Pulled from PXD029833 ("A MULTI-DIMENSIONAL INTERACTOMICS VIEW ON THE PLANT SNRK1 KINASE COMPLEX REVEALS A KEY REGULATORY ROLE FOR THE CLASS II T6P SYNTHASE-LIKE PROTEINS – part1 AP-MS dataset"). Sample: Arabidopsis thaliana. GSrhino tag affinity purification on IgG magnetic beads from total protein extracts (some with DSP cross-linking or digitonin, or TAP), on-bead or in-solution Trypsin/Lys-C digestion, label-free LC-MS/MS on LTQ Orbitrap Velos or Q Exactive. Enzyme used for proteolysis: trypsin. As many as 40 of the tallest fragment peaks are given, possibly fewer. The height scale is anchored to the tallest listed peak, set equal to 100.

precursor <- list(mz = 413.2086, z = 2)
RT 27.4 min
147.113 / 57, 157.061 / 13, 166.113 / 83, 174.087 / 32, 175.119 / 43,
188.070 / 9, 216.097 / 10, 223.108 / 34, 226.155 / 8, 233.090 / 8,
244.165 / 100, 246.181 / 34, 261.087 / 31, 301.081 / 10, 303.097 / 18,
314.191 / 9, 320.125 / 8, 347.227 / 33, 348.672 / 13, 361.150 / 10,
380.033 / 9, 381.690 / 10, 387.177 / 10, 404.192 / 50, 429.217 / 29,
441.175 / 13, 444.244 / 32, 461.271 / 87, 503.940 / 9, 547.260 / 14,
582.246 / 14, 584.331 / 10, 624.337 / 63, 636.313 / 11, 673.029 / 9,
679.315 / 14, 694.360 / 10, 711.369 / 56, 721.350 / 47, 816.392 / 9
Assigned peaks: 147.113 = y1; 246.181 = y2; 347.227 = y3; 461.271 = y4; 624.337 = y5; 711.369 = y6; 679.315 = b6; 444.244 = y4-NH3; 174.087 = a2
Potential peptides:
1. NSYNTVK [99%]
Modified residues: none
Formula: C35H56N10O13
Theoretical neutral mass: 824.4028 Da
Precursor mass error: -0.2 ppm
Bond coverage: 6 of 6